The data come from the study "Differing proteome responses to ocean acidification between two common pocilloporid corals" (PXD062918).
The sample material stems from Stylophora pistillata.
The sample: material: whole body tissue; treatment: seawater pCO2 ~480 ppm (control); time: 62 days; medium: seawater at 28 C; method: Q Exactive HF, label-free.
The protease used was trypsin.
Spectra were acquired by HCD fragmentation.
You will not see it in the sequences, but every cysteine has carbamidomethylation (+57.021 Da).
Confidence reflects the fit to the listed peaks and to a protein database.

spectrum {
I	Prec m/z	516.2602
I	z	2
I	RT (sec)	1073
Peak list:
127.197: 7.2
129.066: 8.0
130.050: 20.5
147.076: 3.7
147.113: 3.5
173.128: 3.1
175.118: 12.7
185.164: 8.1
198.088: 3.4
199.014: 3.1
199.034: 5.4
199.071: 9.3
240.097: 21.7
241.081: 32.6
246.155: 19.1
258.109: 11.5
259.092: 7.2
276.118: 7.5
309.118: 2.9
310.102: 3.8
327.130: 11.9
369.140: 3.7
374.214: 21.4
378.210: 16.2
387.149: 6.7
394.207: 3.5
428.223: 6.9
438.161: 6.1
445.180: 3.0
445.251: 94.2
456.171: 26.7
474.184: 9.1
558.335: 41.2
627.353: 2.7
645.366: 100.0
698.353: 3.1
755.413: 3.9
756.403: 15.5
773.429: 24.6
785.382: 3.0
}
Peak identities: {"y1 +R": 175.118, "y2 +A": 246.155, "y3 +Q": 374.214, "y4 +A": 445.251, "y5 +I": 558.335, "y6 +S": 645.366, "y7 +Q": 773.429, "b1 +(ac)-S": 130.050, "b2 +E": 259.092, "b3 +Q": 387.149, "b4 +S": 474.184, "y4-NH3": 428.223, "y6-H2O": 627.353, "y7-H2O": 755.413, "y7-NH3": 756.403, "y7-H2O++": 378.210, "b2-H2O": 241.081, "b3-H2O": 369.140, "b4-H2O": 456.171, "EQ-H2O internal": 240.097, "EQ internal": 258.109}
Proposed peptide: (ac)-SEQSIAQAR (confident)
Mods: acetylation on the N-terminus
Molecular formula: C41H70N14O17
Calculated monoisotopic mass: 1030.5043 Da
Mass error: +1.5 ppm
Explained intensity: 83%
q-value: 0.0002
Protein: Protein enabled-like (ENAH, A0A2B4SEN9)
Residues: 2-10
Residues whose order the peaks leave open: none